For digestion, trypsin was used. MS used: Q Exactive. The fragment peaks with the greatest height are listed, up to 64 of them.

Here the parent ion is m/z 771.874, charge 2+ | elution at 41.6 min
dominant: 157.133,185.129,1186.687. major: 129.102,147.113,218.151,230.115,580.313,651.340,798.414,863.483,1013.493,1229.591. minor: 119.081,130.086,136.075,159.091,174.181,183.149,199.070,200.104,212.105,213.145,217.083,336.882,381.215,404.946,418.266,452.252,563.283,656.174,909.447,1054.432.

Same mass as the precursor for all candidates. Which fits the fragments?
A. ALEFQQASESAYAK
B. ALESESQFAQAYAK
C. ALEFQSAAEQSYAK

B

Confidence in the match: near certain
Ions assigned:
129.10	y1-18
130.09	y1-17
136.08	immonium Y
147.11	y1
157.13	a2
185.13	b2
199.07	int(ES-18)
200.10	int(AQ)
217.08	int(ES)
218.15	y2
381.22	y3
452.25	y4
563.28	y5-17
580.31	y5
651.34	y6
798.41	y7
909.45	y8-17
1013.49	y9
1229.59	y11